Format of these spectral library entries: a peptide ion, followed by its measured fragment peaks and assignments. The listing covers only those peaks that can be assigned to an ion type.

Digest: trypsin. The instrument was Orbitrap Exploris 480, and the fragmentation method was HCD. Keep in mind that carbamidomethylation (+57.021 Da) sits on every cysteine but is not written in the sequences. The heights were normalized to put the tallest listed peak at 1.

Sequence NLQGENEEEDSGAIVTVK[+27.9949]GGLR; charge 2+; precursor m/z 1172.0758
#1 175.12/0.175 [y1+]
#2 186.09/0.081 [int(QG)]
#3 200.14/0.232 [a2+]
#4 228.13/0.169 [b2+]
#5 244.09/0.052 [int(EN)]
#6 288.20/0.043 [y2+]
#7 315.13/0.067 [int(QGE)]
#8 339.16/0.050 [b3-NH3+]
#9 345.23/0.049 [y3+]
#10 356.19/0.222 [b3+]
#11 402.24/0.323 [y4+]
#12 413.21/0.101 [b4+]
#13 514.26/0.056 [a5+]
#14 525.23/0.045 [b5-NH3+]
#15 542.26/0.088 [b5+]
#16 558.33/0.615 [y5+]
#17 639.28/0.056 [b6-NH3+]
#18 657.40/0.256 [y6+]
#19 758.45/1.000 [y7+]
#20 768.32/0.091 [b7-NH3+]
#21 785.34/0.080 [b7+]
#22 857.52/0.644 [y8+]
#23 896.38/0.050 [b8-H2O+]
#24 897.36/0.072 [b8-NH3+]
#25 970.60/0.335 [y9+]
#26 1041.64/0.175 [y10+]
#27 1049.51/0.070 [y20-H2O++]
#28 1050.00/0.077 [y20-NH3++]
#29 1098.66/0.292 [y11+]
#30 1158.45/0.037 [b10+]
#31 1185.69/0.410 [y12+]
#32 1300.72/0.405 [y13+]
#33 1356.51/0.043 [b13-NH3+]
#34 1411.75/0.106 [y14-H2O+]
#35 1429.76/0.440 [y14+]
#36 1486.62/0.040 [b14+]
#37 1540.80/0.068 [y15-H2O+]
#38 1558.81/0.354 [y15+]
#39 1687.85/0.171 [y16+]
#40 1801.88/0.224 [y17+]
#41 1987.95/0.225 [y19+]
Confidence: 0.90

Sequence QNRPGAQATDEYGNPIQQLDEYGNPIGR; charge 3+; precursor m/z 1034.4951
#1 136.08/0.380 [imm(Y)]
#2 175.12/0.141 [y1+]
#3 183.15/0.393 [int(PI-CO)]
#4 211.14/0.151 [int(PI)]
#5 226.12/0.390 [int(PGA)]
#6 232.14/0.386 [y2+]
#7 257.12/0.185 [int(QQ)]
#8 325.19/0.171 [int(NPI)]
#9 339.20/0.250 [int(PIQ)]
#10 399.21/0.143 [b3+]
#11 442.28/0.575 [y4+]
#12 467.26/0.194 [int(PIQQ)]
#13 556.32/0.107 [y5+]
#14 576.26/0.089 [b11-NH3++]
#15 613.34/0.432 [y6+]
#16 686.34/0.150 [y12-H2O++]
#17 694.81/0.090 [b13++]
#18 743.32/0.183 [b14-NH3++]
#19 751.83/0.194 [b14++]
#20 776.41/0.385 [y7+]
#21 856.90/0.135 [b16++]
#22 905.45/0.374 [y8+]
#23 984.96/0.089 [b18++]
#24 1020.47/1.000 [y9+]
#25 1039.49/0.190 [b10+]
#26 1133.55/0.598 [y10+]
#27 1151.51/0.124 [b11-NH3+]
#28 1168.54/0.181 [b11+]
#29 1244.59/0.185 [y11-NH3+]
#30 1261.62/0.569 [y11+]
#31 1331.60/0.136 [b12+]
#32 1371.65/0.100 [y12-H2O+]
#33 1372.65/0.287 [y12-NH3+]
#34 1388.62/0.160 [b13+]
#35 1389.67/0.619 [y12+]
#36 1485.63/0.394 [b14-NH3+]
#37 1502.65/0.700 [b14+]
#38 1599.80/0.265 [y14+]
#39 1712.79/0.181 [b16+]
Confidence: 0.99

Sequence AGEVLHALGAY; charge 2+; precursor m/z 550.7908
#1 110.07/0.132 [imm(H)]
#2 129.07/0.212 [b2+]
#3 136.08/0.586 [imm(Y)]
#4 182.08/1.000 [y1+]
#5 187.07/0.063 [int(GE)]
#6 209.10/0.072 [int(HA)]
#7 230.11/0.030 [a3+]
#8 251.15/0.048 [int(LH)]
#9 253.12/0.124 [y2+]
#10 258.11/0.154 [b3+]
#11 322.19/0.094 [int(LHA)]
#12 329.18/0.036 [a4+]
#13 350.22/0.039 [int(VLH)]
#14 357.18/0.052 [b4+]
#15 379.21/0.036 [int(HALG)]
#16 421.26/0.047 [int(VLHA)]
#17 579.33/0.061 [a6+]
#18 607.32/0.194 [b6+]
#19 631.32/0.069 [y6+]
#20 650.36/0.076 [a7+]
#21 678.36/0.249 [b7+]
#22 744.40/0.053 [y7+]
#23 763.45/0.041 [a8+]
#24 773.43/0.029 [b8-H2O+]
#25 791.44/0.152 [b8+]
#26 820.47/0.040 [a9+]
#27 843.47/0.037 [y8+]
#28 848.46/0.350 [b9+]
#29 891.50/0.052 [a10+]
#30 919.50/0.175 [b10+]
#31 1029.53/0.036 [y10+]
Confidence: 0.99

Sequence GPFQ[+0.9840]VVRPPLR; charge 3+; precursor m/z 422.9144
#1 112.09/0.033 [imm(R-NH3)]
#2 120.08/0.278 [imm(F)]
#3 127.09/0.613 [a2+]
#4 155.08/0.277 [b2+]
#5 175.12/0.258 [y1+]
#6 201.12/0.043 [int(Q[+0.9840]V-CO)]
#7 217.13/0.065 [int(PF-CO)]
#8 229.12/0.017 [int(Q[+0.9840]V)]
#9 241.66/0.020 [y4++]
#10 245.13/0.025 [int(PF)]
#11 249.12/0.085 [int(FQ[+0.9840]-CO)]
#12 277.12/0.097 [int(FQ[+0.9840])]
#13 302.15/0.019 [b3+]
#14 319.71/0.028 [y5++]
#15 369.24/0.086 [y6++]
#16 376.19/0.033 [int(FQ[+0.9840]V)]
#17 403.91/0.139 [y10+++]
#18 418.78/0.236 [y7++]
#19 464.30/0.018 [y4-H2O+]
#20 465.28/0.023 [y4-NH3+]
#21 482.31/0.177 [y4+]
#22 483.30/0.481 [y8++]
#23 548.32/0.020 [y9-NH3++]
#24 556.83/1.000 [y9++]
#25 605.36/0.035 [y10++]
#26 621.39/0.059 [y5-NH3+]
#27 720.45/0.073 [y6-NH3+]
#28 819.52/0.062 [y7-NH3+]
#29 948.56/0.032 [y8-NH3+]
Confidence: 0.99

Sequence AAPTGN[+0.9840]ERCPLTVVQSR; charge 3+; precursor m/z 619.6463
#1 115.09/0.282 [a2+]
#2 133.04/0.127 [imm(C(cam))]
#3 143.08/0.181 [b2+]
#4 175.12/0.531 [y1+]
#5 489.28/0.104 [y4+]
#6 588.35/0.176 [y5+]
#7 608.33/0.098 [y10++]
#8 672.86/0.595 [y11++]
#9 689.40/0.253 [y6+]
#10 758.88/0.837 [y13++]
#11 809.40/1.000 [y14++]
#12 857.93/0.541 [y15++]
Confidence: 0.98